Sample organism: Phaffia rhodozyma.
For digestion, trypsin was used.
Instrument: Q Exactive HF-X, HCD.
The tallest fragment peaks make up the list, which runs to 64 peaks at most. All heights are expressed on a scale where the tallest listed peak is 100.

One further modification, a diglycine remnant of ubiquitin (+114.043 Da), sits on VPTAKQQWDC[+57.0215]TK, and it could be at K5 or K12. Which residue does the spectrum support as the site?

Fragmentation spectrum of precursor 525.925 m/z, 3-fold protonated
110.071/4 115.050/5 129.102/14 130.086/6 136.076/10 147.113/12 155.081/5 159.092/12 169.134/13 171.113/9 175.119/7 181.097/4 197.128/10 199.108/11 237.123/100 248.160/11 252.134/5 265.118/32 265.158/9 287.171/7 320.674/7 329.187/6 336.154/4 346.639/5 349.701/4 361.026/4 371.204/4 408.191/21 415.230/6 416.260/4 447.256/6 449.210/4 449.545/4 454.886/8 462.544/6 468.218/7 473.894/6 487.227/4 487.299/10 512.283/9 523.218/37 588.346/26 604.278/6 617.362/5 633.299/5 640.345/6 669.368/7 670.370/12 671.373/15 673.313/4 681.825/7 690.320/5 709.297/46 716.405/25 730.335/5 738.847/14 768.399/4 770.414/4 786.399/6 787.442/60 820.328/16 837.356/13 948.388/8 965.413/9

The peptide is VPTAK[+114.0429]QQWDC[+57.0215]TK; the site is K5. K5 fits y3 at 408.191, y4 at 523.218 and y5 at 709.297; the alternative, K12, fails to.

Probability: 0.99
Ions assigned:
147.113 → y1
248.160 → y2
408.191 → y3
523.218 → y4
709.297 → y5
837.356 → y6
965.413 → y7
604.278 → y8^2
690.320 → y10^2
738.847 → y11^2
197.128 → b2
129.102 → y1-H2O
130.086 → y1-NH3
346.639 → y5-NH3^2
820.328 → y6-NH3
948.388 → y7-NH3
730.335 → y11-NH3^2
169.134 → a2
415.230 → TAK[+114.0429] internal
512.283 → PTAK[+114.0429] internal
640.345 → PTAK[+114.0429]Q internal
768.399 → PTAK[+114.0429]QQ internal
159.092 → Imm-W